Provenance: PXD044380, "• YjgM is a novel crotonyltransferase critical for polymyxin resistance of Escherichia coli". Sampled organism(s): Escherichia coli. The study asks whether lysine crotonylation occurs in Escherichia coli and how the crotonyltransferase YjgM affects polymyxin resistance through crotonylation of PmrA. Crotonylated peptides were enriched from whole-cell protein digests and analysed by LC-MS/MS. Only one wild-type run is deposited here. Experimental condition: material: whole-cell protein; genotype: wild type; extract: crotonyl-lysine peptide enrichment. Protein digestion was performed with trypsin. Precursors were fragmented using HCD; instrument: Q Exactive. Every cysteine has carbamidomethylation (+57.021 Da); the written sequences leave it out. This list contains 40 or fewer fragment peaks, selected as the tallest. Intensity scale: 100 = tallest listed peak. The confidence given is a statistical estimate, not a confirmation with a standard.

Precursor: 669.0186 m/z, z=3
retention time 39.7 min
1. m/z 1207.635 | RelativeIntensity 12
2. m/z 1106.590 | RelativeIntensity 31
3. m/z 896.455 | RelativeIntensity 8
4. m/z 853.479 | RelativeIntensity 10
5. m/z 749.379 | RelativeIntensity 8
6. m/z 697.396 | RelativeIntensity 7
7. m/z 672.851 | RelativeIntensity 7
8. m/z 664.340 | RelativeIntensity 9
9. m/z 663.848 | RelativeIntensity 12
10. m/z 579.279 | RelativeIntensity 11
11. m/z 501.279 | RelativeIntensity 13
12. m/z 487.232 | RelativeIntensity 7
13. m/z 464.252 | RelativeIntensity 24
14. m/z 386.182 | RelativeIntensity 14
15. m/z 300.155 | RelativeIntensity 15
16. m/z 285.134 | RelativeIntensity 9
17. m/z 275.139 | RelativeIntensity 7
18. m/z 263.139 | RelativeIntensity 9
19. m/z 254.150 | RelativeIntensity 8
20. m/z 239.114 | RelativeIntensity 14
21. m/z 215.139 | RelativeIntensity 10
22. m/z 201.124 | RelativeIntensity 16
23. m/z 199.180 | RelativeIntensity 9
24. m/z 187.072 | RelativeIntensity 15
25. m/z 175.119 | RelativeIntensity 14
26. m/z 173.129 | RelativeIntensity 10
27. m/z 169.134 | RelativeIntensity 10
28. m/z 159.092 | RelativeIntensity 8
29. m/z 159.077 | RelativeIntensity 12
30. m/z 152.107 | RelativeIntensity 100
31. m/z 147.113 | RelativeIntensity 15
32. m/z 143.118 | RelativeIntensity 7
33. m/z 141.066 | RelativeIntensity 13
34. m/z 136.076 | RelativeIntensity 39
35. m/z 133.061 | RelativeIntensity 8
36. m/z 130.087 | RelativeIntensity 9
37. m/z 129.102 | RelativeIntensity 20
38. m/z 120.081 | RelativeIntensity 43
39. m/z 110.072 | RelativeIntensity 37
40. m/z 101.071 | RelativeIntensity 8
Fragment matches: imm. H = 110.072, imm. F = 120.081, y_1-H2O = 129.102, y_1-NH3 = 130.087, imm. Y = 136.076, imm. K(ac) = 143.118, y_1 = 147.113, a_2 = 159.077, b_2 = 187.072, LT internal = 215.139, HT internal = 239.114, FH internal = 285.134, b_3 = 300.155, TFH internal = 386.182, y_4 = 464.252, TFHT internal = 487.232, y_5 = 579.279, y_11-H2O 2+ = 663.848, y_11-NH3 2+ = 664.340, y_11 2+ = 672.851, y_6 = 749.379, y_7 = 896.455, y_9 = 1106.590, y_10 = 1207.635
Peptide: ADILTFHTPLFK(ac)DGPYK
P(correct): 90%
Chemical formula: C96H141N21O26 | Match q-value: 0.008 | Protein: Erythronate-4-phosphate dehydrogenase (pdxB, Q8XCR0) | Position in protein: 168-184 | Taxon: Escherichia coli | Precursor neutral mass: 2004.034 Da